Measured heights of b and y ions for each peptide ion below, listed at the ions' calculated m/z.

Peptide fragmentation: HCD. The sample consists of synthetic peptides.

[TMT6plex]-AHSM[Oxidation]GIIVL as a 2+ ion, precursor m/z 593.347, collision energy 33
231.170 7 y2
336.670 8 b4 2+
365.181 54 b5 2+
421.723 100 b6 2+
438.266 4 b2
478.265 39 b7 2+
525.298 2 b3
527.799 4 b8 2+
672.334 2 b4
729.355 5 b5
842.439 13 b6
955.523 6 b7

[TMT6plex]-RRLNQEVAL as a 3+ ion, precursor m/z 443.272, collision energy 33
132.102 31 y1
203.139 14 y2
385.253 2 b4 2+
449.283 5 b5 2+
513.804 100 b6 2+
563.338 43 b7 2+
598.857 36 b8 2+

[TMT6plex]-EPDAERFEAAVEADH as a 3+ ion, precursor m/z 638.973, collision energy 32
156.077 100 y1
271.104 25 y2
342.141 13 y3
359.213 22 b1
464.240 6 b6 2+
471.183 6 y4
537.775 1 b7 2+
570.252 2 y5
571.292 25 b3
572.773 3 y10 2+
602.296 8 b8 2+
637.814 5 b9 2+
641.289 2 y6
642.330 3 b4
672.813 18 y12 2+
673.333 30 b10 2+
712.326 3 y7
722.867 16 b11 2+
771.372 3 b5
778.852 6 y14 2+
787.388 29 b12 2+
822.907 12 b13 2+
880.420 70 b14 2+
988.437 1 y9

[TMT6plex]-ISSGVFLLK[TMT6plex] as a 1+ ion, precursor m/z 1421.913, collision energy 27
343.254 7 b1
376.276 49 y1
489.360 28 y2
574.340 5 b4
602.444 22 y3
673.408 24 b5
749.512 29 y4
820.477 39 b6
905.602 12 y6
933.561 72 b7
992.634 14 y7
1046.645 100 b8
1079.666 45 y8

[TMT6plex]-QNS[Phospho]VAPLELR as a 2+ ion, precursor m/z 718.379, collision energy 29
175.119 44 y1
288.203 100 y2
358.229 32 b1
417.246 7 y3
472.272 18 b2
530.330 5 y4
627.382 50 y5
698.420 28 y6
797.488 31 y7
809.376 31 b5
1019.512 4 b7
1148.555 12 b8
1261.639 5 b9

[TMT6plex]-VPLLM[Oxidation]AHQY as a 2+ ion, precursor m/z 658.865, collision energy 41
182.081 7 y1
310.140 6 y2
329.239 100 b1
426.291 9 b2
447.199 12 y3
504.299 2 b7 2+
518.236 3 y4
539.375 72 b3
652.460 88 b4
799.495 24 b5
870.532 16 b6
988.492 1 y8

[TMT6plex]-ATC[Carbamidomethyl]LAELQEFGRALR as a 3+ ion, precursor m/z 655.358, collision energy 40
175.119 96 y1
286.685 4 y5 2+
288.203 10 y2
301.207 27 b1
359.240 15 y3
360.219 32 y6 2+
402.255 19 b2
424.741 4 y7 2+
488.770 5 y8 2+
545.312 34 y9 2+
562.286 88 b3
572.363 7 y5
609.833 4 y10 2+
645.352 4 y11 2+
675.370 64 b4
701.894 5 y12 2+
719.431 11 y6
746.407 65 b5
781.909 10 y13 2+
803.416 23 b12 2+
832.433 34 y14 2+
848.474 16 y7
875.449 100 b6
895.477 18 b14 2+
976.532 8 y8
988.534 20 b7
1089.616 11 y9
1116.592 8 b8
1218.659 6 y10
1245.635 5 b9

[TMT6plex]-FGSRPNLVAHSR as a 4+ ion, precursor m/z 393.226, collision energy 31
175.119 18 y1
200.109 18 y3 2+
235.627 7 y4 2+
262.151 29 y2
339.200 8 b4 2+
377.239 2 b1
387.727 2 b5 2+
399.210 35 y3
434.260 4 b2
436.917 5 b10 3+
444.748 100 b6 2+
447.251 2 y8 2+
470.247 61 y4
501.290 51 b7 2+
521.292 3 b3
550.824 23 b8 2+
568.818 1 y10 2+
569.315 8 y5
586.343 18 b9 2+
597.329 7 y11 2+
682.399 1 y6
796.442 2 y7
888.489 1 b6
1001.573 1 b7

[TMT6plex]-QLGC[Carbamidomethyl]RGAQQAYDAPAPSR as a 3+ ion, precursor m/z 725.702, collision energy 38
175.119 23 y1
264.150 2 y5 2+
358.229 21 b1
359.204 12 y3
422.737 6 b5 2+
430.241 4 y4
471.313 10 b2
486.766 2 b7 2+
527.294 21 y5
550.795 6 b8 2+
598.331 100 y6
614.825 12 b9 2+
650.343 12 b10 2+
688.365 4 b4
713.358 10 y7
731.875 6 b11 2+
789.388 50 b12 2+
824.907 12 b13 2+
873.433 2 b14 2+
876.421 8 y8
908.952 4 b15 2+
909.439 12 y17 2+
947.458 6 y9
1000.994 2 b17 2+
1075.517 2 y10
1331.634 2 y13

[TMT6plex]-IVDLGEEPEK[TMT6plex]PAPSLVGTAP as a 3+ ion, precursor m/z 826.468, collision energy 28
116.071 17 y1
187.108 11 y2
343.254 1 b1
345.177 2 y4
557.350 5 b3
670.434 5 b4
727.455 4 b5
784.950 100 b10 2+
833.477 2 b11 2+
856.498 12 b6
868.995 64 b12 2+
961.038 18 b14 2+
985.540 22 b7
1017.580 48 b15 2+
1067.114 24 b16 2+
1095.625 6 b17 2+
1146.149 11 b18 2+
1181.667 10 b19 2+

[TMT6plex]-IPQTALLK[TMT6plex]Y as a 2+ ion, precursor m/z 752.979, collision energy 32
343.254 54 b1
539.339 11 y2
568.366 2 b3
581.855 7 y8 2+
652.423 10 y3
662.442 9 b8 2+
669.413 2 b4
740.450 3 b5
765.507 9 y4
836.544 7 y5
853.534 4 b6
937.592 13 y6
966.619 4 b7
1065.651 3 y7
1162.703 100 y8

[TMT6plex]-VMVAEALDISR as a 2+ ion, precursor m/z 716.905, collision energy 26
329.239 67 b1
375.235 100 y3
1058.575 67 b8
1104.572 33 y10